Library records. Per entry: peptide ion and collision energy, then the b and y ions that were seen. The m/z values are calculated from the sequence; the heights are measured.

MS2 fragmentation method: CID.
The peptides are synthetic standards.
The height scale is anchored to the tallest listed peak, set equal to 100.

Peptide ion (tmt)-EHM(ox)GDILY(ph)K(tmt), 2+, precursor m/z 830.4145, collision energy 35
359.213; 30 b1
376.276; 25 y1
480.754; 1 y5++
496.272; 24 b2
521.265; 2 b7++
619.305; 35 y2
642.780; 3 b8++
643.307; 16 b3
651.312; 12 y8++
700.329; 6 b4
732.389; 31 y3
815.356; 71 b5
845.474; 100 y4
928.440; 15 b6
960.500; 8 y5
1017.522; 34 y6
1041.524; 13 b7
1164.557; 10 y7
1284.553; 15 b8
1301.616; 18 y8

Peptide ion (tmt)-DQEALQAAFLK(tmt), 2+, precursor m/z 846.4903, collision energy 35
345.197; 42 b1
376.276; 76 y1
473.256; 29 b2
489.360; 55 y2
602.298; 88 b3
610.366; 2 y9++
636.428; 76 y3
673.335; 98 b4
674.395; 20 y10++
707.465; 75 y4
778.502; 92 y5
786.419; 84 b5
906.561; 59 y6
914.478; 100 b6
985.515; 76 b7
1019.645; 49 y7
1056.552; 72 b8
1090.682; 62 y8
1203.621; 52 b9
1219.725; 20 y9
1316.705; 37 b10
1347.783; 28 y10

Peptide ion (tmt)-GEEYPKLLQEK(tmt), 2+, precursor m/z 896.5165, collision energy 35
287.192; 3 b1
376.276; 100 y1
430.276; 1 y5++
494.324; 12 y6++
505.318; 24 y2
523.790; 9 b7++
542.850; 7 y7++
545.277; 2 b3
580.332; 3 b8++
624.382; 3 y8++
633.377; 37 y3
644.361; 4 b9++
708.340; 15 b4
746.461; 10 y4
753.424; 33 y10++
805.393; 13 b5
859.545; 30 y5
933.488; 17 b6
987.640; 5 y6
1046.572; 16 b7
1084.693; 1 y7
1159.656; 43 b8
1247.756; 2 y8
1287.715; 19 b9
1376.799; 1 y9
1416.757; 50 b10
1505.841; 18 y10

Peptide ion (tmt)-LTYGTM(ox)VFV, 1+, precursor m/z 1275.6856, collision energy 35
444.302; 11 b2
607.365; 16 b3
664.387; 13 b4
669.328; 1 y6
765.434; 33 b5
832.391; 3 y7
912.470; 49 b6
933.439; 7 y8
1011.538; 94 b7
1158.607; 100 b8

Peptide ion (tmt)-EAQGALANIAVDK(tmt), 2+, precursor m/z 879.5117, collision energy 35
359.213; 21 b1
376.276; 89 y1
430.250; 15 b2
444.771; 2 y6++
480.290; 2 y7++
491.303; 21 y2
558.308; 21 b3
572.350; 3 y9++
590.371; 18 y3
615.330; 16 b4
661.408; 35 y4
686.367; 39 b5
700.409; 5 y12++
774.492; 21 y5
799.451; 48 b6
870.488; 100 b7
888.535; 13 y6
959.572; 40 y7
984.531; 35 b8
1072.656; 27 y8
1097.615; 37 b9
1143.693; 8 y9
1168.652; 18 b10
1200.715; 27 y10
1267.721; 18 b11
1328.774; 8 y11
1382.748; 68 b12
1399.811; 13 y12

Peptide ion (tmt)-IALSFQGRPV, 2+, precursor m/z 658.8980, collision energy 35
215.139; 7 y2
343.254; 20 b1
371.240; 1 y3
414.291; 21 b2
428.262; 3 y4
527.375; 18 b3
551.832; 100 b8++
556.320; 3 y5
600.359; 6 b9++
614.407; 15 b4
703.389; 7 y6
761.476; 8 b5
790.421; 21 y7
889.534; 11 b6
903.505; 16 y8
946.556; 6 b7
974.542; 43 y9
1102.657; 2 b8

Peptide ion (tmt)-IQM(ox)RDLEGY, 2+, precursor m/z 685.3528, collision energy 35
239.103; 4 y2
343.254; 16 b1
368.145; 1 y3
387.728; 5 b4++
445.242; 54 b5++
471.313; 10 b2
481.229; 4 y4
501.784; 6 b6++
566.305; 100 b7++
594.816; 34 b8++
596.256; 4 y5
618.348; 7 b3
752.357; 4 y6
774.449; 1 b4
889.476; 5 b5
899.393; 3 y7
1002.560; 1 b6
1027.451; 10 y8
1131.603; 2 b7